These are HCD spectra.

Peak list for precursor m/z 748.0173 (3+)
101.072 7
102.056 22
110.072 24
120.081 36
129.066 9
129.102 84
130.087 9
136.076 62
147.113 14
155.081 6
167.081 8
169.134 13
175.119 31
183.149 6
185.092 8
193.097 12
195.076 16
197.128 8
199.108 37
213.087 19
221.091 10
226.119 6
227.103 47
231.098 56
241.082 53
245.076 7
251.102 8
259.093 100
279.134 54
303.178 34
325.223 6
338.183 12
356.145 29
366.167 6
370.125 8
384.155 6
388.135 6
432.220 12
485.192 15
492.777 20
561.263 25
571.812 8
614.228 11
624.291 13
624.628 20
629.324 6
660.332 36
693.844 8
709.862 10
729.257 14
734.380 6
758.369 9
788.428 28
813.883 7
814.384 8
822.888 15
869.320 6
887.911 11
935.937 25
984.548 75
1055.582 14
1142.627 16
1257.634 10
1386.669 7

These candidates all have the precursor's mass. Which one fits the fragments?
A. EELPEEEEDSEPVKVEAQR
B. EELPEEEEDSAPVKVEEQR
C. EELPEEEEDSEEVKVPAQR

The peptide is EELPEEEEDSAPVKVEEQR (B). b and y ion matches: 13 for A, 18 for B and 13 for C.

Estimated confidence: 0.99
Peak annotations:
  175.119 y1
  303.178 y2
  432.220 y3
  561.263 y4
  660.332 y5
  788.428 y6
  984.548 y8
  492.777 y8(2+)
  1055.582 y9
  1142.627 y10
  571.812 y10(2+)
  1257.634 y11
  629.324 y11(2+)
  693.844 y12(2+)
  758.369 y13(2+)
  822.888 y14(2+)
  935.937 y16(2+)
  624.291 y16(3+)
  259.093 b2
  813.883 y14-H2O(2+)
  241.082 b2-H2O
  102.056 a1
  231.098 a2
  169.134 PV-CO internal
  197.128 PV internal
  199.108 PE-CO internal
  227.103 PE internal
  245.076 ED internal
  325.223 PVK internal
  356.145 PEE internal
  370.125 EEE-H2O internal
  388.135 EEE internal
  485.192 PEEE internal
  614.228 PEEEE internal
  729.257 PEEEED internal
  101.072 imm(Q)
  624.628 y16(3+) M+1
  814.384 y14-H2O(2+) M+1